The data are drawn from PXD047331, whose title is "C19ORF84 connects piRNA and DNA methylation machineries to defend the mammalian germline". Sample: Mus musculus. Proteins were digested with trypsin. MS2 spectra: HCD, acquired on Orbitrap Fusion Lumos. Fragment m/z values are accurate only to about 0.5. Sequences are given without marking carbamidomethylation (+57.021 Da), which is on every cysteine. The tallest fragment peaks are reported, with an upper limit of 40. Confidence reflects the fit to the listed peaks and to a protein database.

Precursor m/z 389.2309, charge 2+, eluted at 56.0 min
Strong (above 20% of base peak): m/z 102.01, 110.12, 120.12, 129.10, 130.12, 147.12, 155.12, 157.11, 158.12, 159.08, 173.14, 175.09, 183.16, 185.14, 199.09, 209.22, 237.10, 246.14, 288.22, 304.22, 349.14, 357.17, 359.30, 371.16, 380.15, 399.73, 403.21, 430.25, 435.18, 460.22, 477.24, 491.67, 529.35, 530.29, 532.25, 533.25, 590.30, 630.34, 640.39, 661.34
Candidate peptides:
- M[Oxidation]TVAIVK - confident
Mass error: +0.8 ppm
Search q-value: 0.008
Protein match: Dual specificity mitogen-activated protein kinase kinase 7 (Map2k7, Q8CE90)
Location: 238-244
Neutral mass: 776.447 Da
Order taken from the database: none
Peak assignments:
m/z 147.12: y1 +K
m/z 246.14: y2 +V
m/z 359.30: y3 +I
m/z 430.25: y4 +A
m/z 529.35: y5 +V
m/z 630.34: y6 +T
m/z 532.25: b5
m/z 129.10: y1-H2O
m/z 120.12: a1
m/z 380.15: parent-H2O++
m/z 530.29: y5 isotope